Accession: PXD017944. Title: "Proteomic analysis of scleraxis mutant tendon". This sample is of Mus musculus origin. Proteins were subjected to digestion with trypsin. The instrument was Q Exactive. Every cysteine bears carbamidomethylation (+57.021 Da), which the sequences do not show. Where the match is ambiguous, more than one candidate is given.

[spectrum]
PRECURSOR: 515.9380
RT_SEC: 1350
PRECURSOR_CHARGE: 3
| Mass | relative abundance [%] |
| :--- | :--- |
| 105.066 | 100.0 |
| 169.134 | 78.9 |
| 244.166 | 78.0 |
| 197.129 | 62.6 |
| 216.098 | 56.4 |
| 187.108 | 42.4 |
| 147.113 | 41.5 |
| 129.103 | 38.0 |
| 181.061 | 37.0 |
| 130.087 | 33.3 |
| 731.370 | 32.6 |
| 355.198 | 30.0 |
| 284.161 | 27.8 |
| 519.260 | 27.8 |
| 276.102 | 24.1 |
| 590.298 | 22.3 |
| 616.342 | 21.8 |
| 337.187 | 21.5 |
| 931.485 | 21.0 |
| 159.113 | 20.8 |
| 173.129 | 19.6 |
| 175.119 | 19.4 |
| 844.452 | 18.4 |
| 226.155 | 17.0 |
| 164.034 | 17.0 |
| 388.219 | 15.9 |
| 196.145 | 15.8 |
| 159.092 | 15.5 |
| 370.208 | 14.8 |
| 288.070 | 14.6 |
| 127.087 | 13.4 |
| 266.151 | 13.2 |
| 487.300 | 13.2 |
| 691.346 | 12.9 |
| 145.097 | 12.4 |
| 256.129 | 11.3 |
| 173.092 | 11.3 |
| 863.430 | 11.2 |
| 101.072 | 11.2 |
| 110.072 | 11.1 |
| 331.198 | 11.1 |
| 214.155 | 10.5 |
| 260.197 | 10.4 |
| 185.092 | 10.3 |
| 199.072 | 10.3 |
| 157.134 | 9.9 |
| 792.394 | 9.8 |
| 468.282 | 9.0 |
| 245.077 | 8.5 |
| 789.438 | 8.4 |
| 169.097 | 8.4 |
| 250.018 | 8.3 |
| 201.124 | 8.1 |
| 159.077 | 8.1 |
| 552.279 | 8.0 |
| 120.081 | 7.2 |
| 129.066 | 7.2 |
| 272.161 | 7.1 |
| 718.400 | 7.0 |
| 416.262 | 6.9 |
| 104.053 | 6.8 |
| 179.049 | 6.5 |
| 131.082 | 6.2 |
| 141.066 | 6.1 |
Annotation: y1+ (147.113) | y2+ (244.166) | y3+ (331.198) | y4+ (388.219) | y5+ (519.260) | y6+ (590.298) | y7+ (691.346) | y8+ (792.394) | y9+ (863.430) | b2+ (216.098) | y1-H2O+ (129.103) | y1-NH3+ (130.087) | y2-H2O+ (226.155) | y4-H2O+ (370.208) | b2-NH3+ (199.072) | b6-H2O+ (552.279) | internal PVS-H2O (266.151) | internal SAI (272.161) | internal MGS (276.102) | internal PVS (284.161) | internal PVSA (355.198) | internal PVSAI (468.282) | Imm-Q (101.072) | Imm-M (104.053)
Proposed sequence: SQPVSAIATTAMGSPK
Estimated confidence: very strong
Lower-ranked matches: -
PTMs: none
Matched intensity: 41%
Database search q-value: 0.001
Protein match: Tenascin (Tnc, Q80YX1)
Location: 1608-1623
Taxon: Mus musculus
Residues the ladder does not order: S1-Q2, P3-I7